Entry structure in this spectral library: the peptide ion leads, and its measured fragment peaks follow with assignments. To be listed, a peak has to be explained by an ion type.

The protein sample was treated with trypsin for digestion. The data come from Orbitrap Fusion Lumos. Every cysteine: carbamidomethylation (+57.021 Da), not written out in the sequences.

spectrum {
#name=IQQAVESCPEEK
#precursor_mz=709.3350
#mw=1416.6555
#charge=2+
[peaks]
101.071,103 imm. Q
172.107,50 internal QA-CO
200.102,85 internal QA
225.123,237 b(2)-NH3
227.102,82 internal PE
242.149,677 b(2)
257.123,93 internal QQ
258.146,97 y(2)-H2O
276.155,157 y(2)
299.170,77 internal QAV
328.160,67 internal QQA
353.180,54 b(3)-NH3
356.145,209 internal PEE
370.207,216 b(3)
405.200,53 y(3)
441.246,129 b(4)
484.240,87 y(4)-H2O
502.249,1000 y(4)
662.279,266 y(5)
749.312,568 y(6)
860.347,184 y(7)-H2O
878.353,774 y(7)
977.422,520 y(8)
1048.459,707 y(9)
1158.505,235 y(10)-H2O
1159.494,508 y(10)-NH3
1176.520,480 y(10)
1286.560,288 y(11)-H2O
}
Confidence in the match: 99%

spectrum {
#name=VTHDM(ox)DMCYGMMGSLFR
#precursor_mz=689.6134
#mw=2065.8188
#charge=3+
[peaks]
104.053,243 imm. M
133.043,370 imm. C(cam)
136.076,568 imm. Y
175.118,121 y(1)
522.302,145 y(4)
579.325,1000 y(5)
710.365,814 y(6)
715.268,262 b(6)
841.407,158 y(7)
846.320,263 b(7)
898.424,761 y(8)
1006.344,270 b(8)
1061.489,267 y(9)
1226.430,251 b(10)
}
Confidence in the match: 95%

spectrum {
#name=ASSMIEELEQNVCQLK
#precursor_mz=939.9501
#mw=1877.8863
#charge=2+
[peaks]
104.052,261 imm. M
129.102,98 y(1)-H2O
147.113,161 y(1)
228.098,704 b(3)-H2O
246.108,206 b(3)
259.092,156 internal EE
289.097,292 internal CQ
359.138,220 b(4)-H2O
372.178,194 internal IEE
377.148,261 b(4)
548.283,1000 y(4)
647.351,190 y(5)
761.400,216 y(6)
872.435,145 y(7)-NH3
889.455,244 y(7)
1018.496,611 y(8)
1131.566,215 y(9)
1260.636,208 y(10)
1389.654,240 y(11)
}
Confidence in the match: 99%

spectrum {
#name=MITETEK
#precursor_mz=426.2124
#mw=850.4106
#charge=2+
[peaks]
102.055,97 imm. E
104.053,319 imm. M
129.102,125 y(1)-H2O
130.085,67 y(1)-NH3
147.113,128 y(1)
217.136,1000 a(2)
245.131,50 b(2)
258.144,97 y(2)-H2O
276.154,116 y(2)
314.134,68 internal TET-H2O
332.144,58 internal TET
377.202,308 y(3)
488.239,50 y(4)-H2O
506.244,67 y(4)
589.282,65 y(5)-H2O
607.292,690 y(5)
702.369,62 y(6)-H2O
720.376,259 y(6)
}
Confidence in the match: 99%

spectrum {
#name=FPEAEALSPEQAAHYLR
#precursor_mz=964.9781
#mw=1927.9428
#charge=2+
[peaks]
102.055,32 imm. E
120.081,72 imm. F
136.075,44 imm. Y
175.119,83 y(1)
199.107,61 internal PE-CO
217.133,139 a(2)
227.102,164 internal PE
245.129,120 b(2)
272.125,49 internal AEA
298.139,270 internal PEA
374.172,125 b(3)
427.181,247 internal PEAE
445.211,78 b(4)
451.265,59 y(3)
498.216,100 internal PEAEA
574.247,68 b(5)
588.326,73 y(4)
611.298,80 internal PEAEAL
617.293,82 a(6)
645.286,86 b(6)
730.385,79 y(6)
858.452,77 y(7)
987.516,56 y(8)
1067.538,77 y(9)-NH3
1084.548,1000 y(9)
1171.581,917 y(10)
1284.665,389 y(11)
1355.712,188 y(12)
1555.767,70 y(14)
}
Confidence in the match: 99%